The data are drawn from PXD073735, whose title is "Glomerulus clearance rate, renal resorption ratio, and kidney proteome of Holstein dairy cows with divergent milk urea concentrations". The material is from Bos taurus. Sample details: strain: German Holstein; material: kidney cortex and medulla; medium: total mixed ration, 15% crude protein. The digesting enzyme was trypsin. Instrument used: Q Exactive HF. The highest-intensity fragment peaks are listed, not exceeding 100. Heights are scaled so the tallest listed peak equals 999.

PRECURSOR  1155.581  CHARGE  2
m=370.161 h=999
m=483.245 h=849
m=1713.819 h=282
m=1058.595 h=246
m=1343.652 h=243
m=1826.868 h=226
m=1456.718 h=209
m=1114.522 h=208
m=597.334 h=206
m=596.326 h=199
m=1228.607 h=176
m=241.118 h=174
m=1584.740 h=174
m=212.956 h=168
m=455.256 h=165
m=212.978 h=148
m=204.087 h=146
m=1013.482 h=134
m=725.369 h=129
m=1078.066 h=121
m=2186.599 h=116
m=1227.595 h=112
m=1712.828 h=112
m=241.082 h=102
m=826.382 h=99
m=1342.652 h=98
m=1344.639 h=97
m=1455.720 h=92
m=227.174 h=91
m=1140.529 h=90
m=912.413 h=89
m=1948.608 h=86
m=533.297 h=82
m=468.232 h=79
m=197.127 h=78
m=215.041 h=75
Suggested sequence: IQEIIEQ[+0.9840]LDITTSEYEKEK - 0.65 or IQ[+0.9840]EIIEQLDITTSEYEKEK - 0.30
Neutral mass: 2309.147 Da
Ion assignments (first sequence): {"y14": 1713.819, "y15": 1826.868, "y9": 1114.522, "y13": 1584.740, "y8": 1013.482, "y10": 1227.595, "y11": 1342.652, "y12": 1455.720, "y7": 912.413, "y4": 533.297}